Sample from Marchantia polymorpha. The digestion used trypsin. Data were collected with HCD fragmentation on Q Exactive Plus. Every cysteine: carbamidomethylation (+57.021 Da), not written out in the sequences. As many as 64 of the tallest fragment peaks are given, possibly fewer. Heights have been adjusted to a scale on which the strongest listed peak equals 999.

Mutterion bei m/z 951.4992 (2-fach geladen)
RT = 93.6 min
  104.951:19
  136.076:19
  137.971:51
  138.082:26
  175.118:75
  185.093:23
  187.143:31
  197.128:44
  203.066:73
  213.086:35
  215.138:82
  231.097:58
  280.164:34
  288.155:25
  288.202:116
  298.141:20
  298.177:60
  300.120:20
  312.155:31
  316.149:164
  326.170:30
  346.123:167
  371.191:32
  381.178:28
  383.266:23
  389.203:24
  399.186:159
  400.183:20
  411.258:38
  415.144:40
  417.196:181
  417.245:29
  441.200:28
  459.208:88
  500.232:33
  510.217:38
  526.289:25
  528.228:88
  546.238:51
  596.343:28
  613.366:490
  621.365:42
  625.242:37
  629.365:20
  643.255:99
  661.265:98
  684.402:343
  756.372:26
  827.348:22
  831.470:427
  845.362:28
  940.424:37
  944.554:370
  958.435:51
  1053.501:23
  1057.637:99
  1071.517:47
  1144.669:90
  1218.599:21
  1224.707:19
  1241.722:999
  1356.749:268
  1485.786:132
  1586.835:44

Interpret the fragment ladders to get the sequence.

The 2+ precursor ion, m/z 951.4992, has neutral mass 1900.984 Da.

y fragments, read from the C-terminus, starting with one water and one proton (19.018):
y1 175.118: +156.100 = R
y2 288.202: +113.084 = L/I
y3 417.245: +129.043 = E
y5 613.366: +196.121 = possibly P + V
y6 684.402: +71.036 = A
y7 831.470: +147.068 = F
y8 944.554: +113.084 = L/I
y9 1057.637: +113.083 = L/I
y10 1144.669: +87.032 = S
y11 1241.722: +97.053 = P
y12 1356.749: +115.027 = D
y13 1485.786: +129.037 = E
y14 1586.835: +101.049 = T
Step from the final y ion to the whole peptide (MH+): 315.16 = an open gap

b ions: N-terminus first, starting mass one proton (1.007):
b2 203.066: +202.059 = possibly A + M, or D + S
b3 316.149: +113.083 = L/I
b4 417.196: +101.047 = T
b5 546.238: +129.042 = E
b6 661.265: +115.027 = D
b ion 958.435: +297.170 = an open gap
b ion 1071.517: +113.082 = L/I

Sequence with mass gaps: <gap 202.059>LTEDPSLLFA<gap 196.121>ELR. Leu and Ile weigh the same, so both are written L.

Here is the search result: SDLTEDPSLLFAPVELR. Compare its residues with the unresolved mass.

Gap 202.059 -> SD (202.059)
Gap 196.121 -> PV (196.121)
The whole peptide comes to 1900.978 Da, against 1900.984 measured.

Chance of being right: 99%
Marked peaks: 1241.722 (y11); 613.366 (y5); 831.470 (y7); 944.554 (y8); 684.402 (y6); 1356.749 (y12); 417.196 (b4); 346.123 (internal TED); 316.149 (b3); 399.186 (b4-H2O); 1485.786 (y13); 288.202 (y2); 1057.637 (y9); 643.255 (b6-H2O); 661.265 (b6); 1144.669 (y10); 528.228 (b5-H2O); 459.208 (internal DLTE); 215.138 (internal LT); 175.118 (y1); 203.066 (b2); 298.177 (internal PSL); 231.097 (internal TE); 546.238 (b5); 958.435 (b9); 1071.517 (b10); 197.128 (internal PV); 1586.835 (y14); 621.365 (y11++); 411.258 (internal PSLL); 940.424 (b9-H2O); 213.086 (internal DP); 280.164 (internal PSL-H2O); 187.143 (internal LT-CO); 326.170 (internal PVE); 417.245 (y3); 596.343 (y5-NH3); 288.155 (a3); 389.203 (a4); 1053.501 (b10-H2O); 185.093 (internal PS); 298.141 (b3-H2O); 629.365 (internal PSLLFA); 300.120 (internal DPS)